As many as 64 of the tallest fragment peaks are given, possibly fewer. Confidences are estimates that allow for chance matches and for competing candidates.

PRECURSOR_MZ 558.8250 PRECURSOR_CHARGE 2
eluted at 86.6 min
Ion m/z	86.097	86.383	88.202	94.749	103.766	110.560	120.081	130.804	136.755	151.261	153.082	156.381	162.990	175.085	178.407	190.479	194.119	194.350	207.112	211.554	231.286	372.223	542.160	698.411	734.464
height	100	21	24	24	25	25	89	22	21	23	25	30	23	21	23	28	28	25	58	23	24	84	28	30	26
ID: FSLAGVVAPGAK
How sure: tentative, 60%
Precursor neutral mass: 1115.635 Da
Peak labels:
372.223	y(4)
698.411	y(8)
207.112	a(2)
86.097	imm(L/I)
120.081	imm(F)

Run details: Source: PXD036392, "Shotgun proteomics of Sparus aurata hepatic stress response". The sample was sourced from Sparus aurata. The sample: material: liver; trial: overcrowding; time: 54 days. Protein digestion was performed with trypsin. The mass spectrometer used for acquisition was Q Exactive.